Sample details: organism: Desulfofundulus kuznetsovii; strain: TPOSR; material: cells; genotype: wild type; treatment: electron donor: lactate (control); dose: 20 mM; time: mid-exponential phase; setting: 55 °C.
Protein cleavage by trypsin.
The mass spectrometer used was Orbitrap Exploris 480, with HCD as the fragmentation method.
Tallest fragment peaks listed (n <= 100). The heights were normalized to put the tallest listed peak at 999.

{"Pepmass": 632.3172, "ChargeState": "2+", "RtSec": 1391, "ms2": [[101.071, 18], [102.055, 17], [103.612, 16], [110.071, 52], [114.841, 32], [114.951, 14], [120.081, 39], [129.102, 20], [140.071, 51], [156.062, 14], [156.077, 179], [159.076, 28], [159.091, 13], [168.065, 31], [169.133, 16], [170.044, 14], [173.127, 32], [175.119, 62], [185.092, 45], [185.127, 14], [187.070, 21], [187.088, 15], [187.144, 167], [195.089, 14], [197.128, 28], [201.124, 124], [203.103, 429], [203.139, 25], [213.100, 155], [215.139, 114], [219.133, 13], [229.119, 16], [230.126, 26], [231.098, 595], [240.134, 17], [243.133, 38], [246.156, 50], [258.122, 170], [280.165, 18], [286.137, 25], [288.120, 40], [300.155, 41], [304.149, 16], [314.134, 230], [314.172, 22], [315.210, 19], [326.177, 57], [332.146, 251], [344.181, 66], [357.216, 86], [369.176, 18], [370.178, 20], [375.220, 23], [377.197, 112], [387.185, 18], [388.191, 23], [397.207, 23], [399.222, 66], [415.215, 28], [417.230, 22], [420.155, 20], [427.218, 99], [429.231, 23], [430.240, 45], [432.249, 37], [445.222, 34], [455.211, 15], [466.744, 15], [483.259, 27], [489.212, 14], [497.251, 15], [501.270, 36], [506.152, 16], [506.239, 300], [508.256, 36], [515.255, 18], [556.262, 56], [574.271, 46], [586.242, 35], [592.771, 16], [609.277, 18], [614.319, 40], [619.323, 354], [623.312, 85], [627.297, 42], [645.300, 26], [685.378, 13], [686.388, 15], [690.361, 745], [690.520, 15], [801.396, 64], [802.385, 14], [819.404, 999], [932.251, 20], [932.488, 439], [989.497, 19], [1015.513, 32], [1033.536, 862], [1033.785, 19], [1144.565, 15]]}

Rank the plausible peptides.
TETLEAIEMAR
Confidence in the match: very strong, 99%

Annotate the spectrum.
102.055 is imm E; 175.119 is y1; 185.127 is AI internal; 187.144 is TL-CO internal; 197.128 is TL-H2O internal; 203.103 is a2; 215.139 is TL internal; 231.098 is b2; 243.133 is LE internal; 246.156 is y2; 304.149 is a3; 314.134 is b3-H2O; 314.172 is LEA internal; 332.146 is b3; 344.181 is ETL internal; 377.197 is y3; 427.218 is b4-H2O; 466.744 is y8++; 489.212 is y4-NH3; 506.239 is y4; 556.262 is b5-H2O; 574.271 is b5; 619.323 is y5; 623.312 is precursor-H2O++; 627.297 is b6-H2O; 690.361 is y6; 801.396 is y7-H2O; 819.404 is y7; 932.488 is y8; 1033.536 is y9; 1144.565 is y10-H2O

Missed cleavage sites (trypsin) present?
No missed sites.

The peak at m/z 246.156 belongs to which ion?
What appears at m/z 246.156 is y2, namely the last 2 residues (AR), charge 1+.

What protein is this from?
Enolase (eno, A0A1M4S9P7, Desulfofundulus australicus), residues 344 to 354.